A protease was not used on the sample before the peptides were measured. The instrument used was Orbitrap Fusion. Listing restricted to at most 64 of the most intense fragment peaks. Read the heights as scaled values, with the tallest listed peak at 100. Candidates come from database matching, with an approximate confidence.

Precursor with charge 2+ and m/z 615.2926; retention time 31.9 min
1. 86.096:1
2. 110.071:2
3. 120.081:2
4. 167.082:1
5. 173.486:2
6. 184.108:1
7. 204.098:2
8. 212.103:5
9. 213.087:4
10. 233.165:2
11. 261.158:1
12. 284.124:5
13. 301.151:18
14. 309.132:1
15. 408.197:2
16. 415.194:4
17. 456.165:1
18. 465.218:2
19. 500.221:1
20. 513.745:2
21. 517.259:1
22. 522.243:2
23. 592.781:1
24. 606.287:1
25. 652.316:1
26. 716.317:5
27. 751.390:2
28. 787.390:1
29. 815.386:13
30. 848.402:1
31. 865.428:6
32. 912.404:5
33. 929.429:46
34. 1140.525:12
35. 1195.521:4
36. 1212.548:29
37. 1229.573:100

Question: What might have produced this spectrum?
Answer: FIM(ox)HGNVNPNA
Reliability: 0.99

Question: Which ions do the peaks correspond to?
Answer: 86.096 is imm. L/I, 110.071 is imm. H, 120.081 is imm. F, 184.108 is internal NP-CO, 204.098 is y2, 212.103 is internal NP, 233.165 is a2, 261.158 is b2, 284.124 is y3-NH3, 301.151 is y3, 309.132 is internal HGN, 408.197 is b3, 415.194 is y4, 456.165 is internal M(ox)HGN, 465.218 is b8²⁺, 513.745 is b9²⁺, 606.287 is p-H2O²⁺, 652.316 is b6-CH4SO, 716.317 is b6, 751.390 is b7-CH4SO, 787.390 is a7, 815.386 is b7, 865.428 is b8-CH4SO, 912.404 is b8-NH3, 929.429 is b8, 1140.525 is b10, 1229.573 is p

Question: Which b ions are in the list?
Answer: b2, b3, b6, b7, b8, b9 and b10.

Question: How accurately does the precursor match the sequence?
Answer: Against the calculated m/z of 615.2902, the error is +3.9 ppm.

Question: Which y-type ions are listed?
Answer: y2, y3 and y4.